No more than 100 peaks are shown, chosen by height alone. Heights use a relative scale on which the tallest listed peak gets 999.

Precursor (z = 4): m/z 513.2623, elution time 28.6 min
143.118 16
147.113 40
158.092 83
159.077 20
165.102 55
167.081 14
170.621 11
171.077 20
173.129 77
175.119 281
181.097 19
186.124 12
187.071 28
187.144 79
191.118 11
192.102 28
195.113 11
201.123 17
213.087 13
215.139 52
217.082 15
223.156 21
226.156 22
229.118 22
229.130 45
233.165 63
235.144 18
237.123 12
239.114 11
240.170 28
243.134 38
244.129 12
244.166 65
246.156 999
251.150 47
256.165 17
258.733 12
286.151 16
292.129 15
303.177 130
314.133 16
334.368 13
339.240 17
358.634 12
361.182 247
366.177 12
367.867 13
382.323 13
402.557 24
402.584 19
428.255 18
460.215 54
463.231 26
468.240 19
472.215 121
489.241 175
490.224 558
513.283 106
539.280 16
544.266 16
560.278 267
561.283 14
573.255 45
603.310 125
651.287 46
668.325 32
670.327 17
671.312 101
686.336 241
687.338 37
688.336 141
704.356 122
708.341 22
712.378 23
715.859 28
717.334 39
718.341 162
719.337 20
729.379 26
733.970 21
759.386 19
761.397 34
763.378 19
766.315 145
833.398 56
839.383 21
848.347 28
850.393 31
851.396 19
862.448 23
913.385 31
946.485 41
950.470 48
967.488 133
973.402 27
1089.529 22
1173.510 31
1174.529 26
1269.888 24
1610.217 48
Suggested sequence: KKVEEDTHHLETLEDAR
Reliability: 99%
Theoretical neutral mass: 2049.0127 Da
Mass error: +3.6 ppm
Share of listed intensity explained: 53%
Bond coverage: 10 of 16
Neutral mass: 2049.020 Da
Peak labels:
- y(1)+ +R, 175.12
- y(2)+ +A, 246.16
- y(3)+ +D, 361.18
- y(3)++, 181.10
- y(4)+ +E, 490.22
- y(5)+ +L, 603.31
- y(6)+ +T, 704.36
- y(7)+ +E, 833.40
- y(8)+ +L, 946.49
- b(6)+, 729.38
- b(8)+ +TH, 967.49
- y(1)-NH3+, 158.09
- y(2)-NH3+, 229.13
- y(4)-H2O+, 472.22
- y(14)-NH3++, 839.38
- b(2)-NH3+, 240.17
- b(3)-NH3+, 339.24
- b(8)-NH3+, 950.47
- b(9)-NH3++, 544.27
- b(12)-NH3++, 715.86
- int DA-CO, 159.08
- int DA, 187.07
- int TL-CO, 187.14
- int VE-CO, 201.12
- int TL, 215.14
- int DT, 217.08
- int HL-CO, 223.16
- int VE, 229.12
- int TH, 239.11
- int LE, 243.13
- int HL, 251.15
Likely interfering peptide: KDAEELYQAGEQR (3+, m/z 512.91): b(2)+ 244.13, y(2)+ 303.18, y(4)+ 489.24, y(5)+ 560.28, b(5)+ 573.26, b(6)+ 686.34, y(6)+ 688.34, y(7)+ 851.40

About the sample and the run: Organism of origin: Schistosoma mansoni. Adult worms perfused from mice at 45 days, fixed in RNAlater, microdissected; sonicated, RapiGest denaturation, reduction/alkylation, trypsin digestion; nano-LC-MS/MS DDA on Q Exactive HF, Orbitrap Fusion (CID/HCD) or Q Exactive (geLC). Sample conditions: material: esophageal fragment; time: adult, 45 days after mouse infection. Proteins were proteolysed with trypsin.